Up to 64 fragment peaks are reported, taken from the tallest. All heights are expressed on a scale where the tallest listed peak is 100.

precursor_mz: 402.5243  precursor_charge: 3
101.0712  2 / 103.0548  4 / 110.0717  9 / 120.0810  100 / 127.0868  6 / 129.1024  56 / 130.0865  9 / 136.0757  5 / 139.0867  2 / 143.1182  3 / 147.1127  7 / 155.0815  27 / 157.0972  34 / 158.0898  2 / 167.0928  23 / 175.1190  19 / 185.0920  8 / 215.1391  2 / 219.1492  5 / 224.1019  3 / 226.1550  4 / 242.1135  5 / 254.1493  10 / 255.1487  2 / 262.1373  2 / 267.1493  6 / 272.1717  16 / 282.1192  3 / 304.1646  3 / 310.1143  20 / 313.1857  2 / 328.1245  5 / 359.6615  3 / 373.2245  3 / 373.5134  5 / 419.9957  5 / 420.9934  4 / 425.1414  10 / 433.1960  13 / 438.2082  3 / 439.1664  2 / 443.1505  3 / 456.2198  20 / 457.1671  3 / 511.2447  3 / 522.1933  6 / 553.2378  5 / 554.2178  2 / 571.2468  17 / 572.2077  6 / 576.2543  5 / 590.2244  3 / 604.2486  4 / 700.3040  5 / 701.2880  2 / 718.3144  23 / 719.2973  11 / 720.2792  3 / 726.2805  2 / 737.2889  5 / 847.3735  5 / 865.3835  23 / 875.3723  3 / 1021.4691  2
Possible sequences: {"SPGVFFDH[Carbamidomethyl]DK": "highly likely, 85%"}
Modified residues: carbamidomethylation on H8
Calculated monoisotopic mass: 1204.5513 Da
Intensity explained: 74%
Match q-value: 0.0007
From protein: DNA-directed RNA polymerase subunit beta (rpoB, A0A291INM5)
Position in protein: 158-167
Observed mass: 1204.551 Da
Matched peaks:
  120.0810 imm. F
  129.1024 y1-18
  157.0972 a2
  155.0815 internal PG
  718.3144 y5
  865.3835 y6
  310.1143 internal DH[Carbamidomethyl]
  456.2198 y3
  571.2468 y4
  433.1960 y6(2+)
  254.1493 internal PGV
  425.1414 internal DH[Carbamidomethyl]D
  110.0717 imm. H
  130.0865 y1-17
  185.0920 b2
  147.1127 y1
  572.2077 internal FDH[Carbamidomethyl]D
  127.0868 internal PG-28
  700.3040 y5-18
  847.3735 y6-18
  373.5134 y9(3+)
  553.2378 y4-18
  242.1135 b3
  604.2486 internal FFDH[Carbamidomethyl]
  224.1019 b3-18
  282.1192 internal DH[Carbamidomethyl]-28
  511.2447 y8(2+)
  438.2082 y3-18
  304.1646 internal GVF
  359.6615 y5(2+)
  701.2880 y5-17
  554.2178 y4-17
  1021.4691 y8
  262.1373 y2

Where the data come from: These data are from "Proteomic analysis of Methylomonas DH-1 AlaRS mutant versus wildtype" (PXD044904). organism=Methylomonas sp. Recorded for this sample: strain: DH-1; material: cells; medium: nitrate mineral salts medium with 20% methane. Proteolysis: trypsin. The fragmentation method was HCD, and the measurements were made on Q Exactive Plus.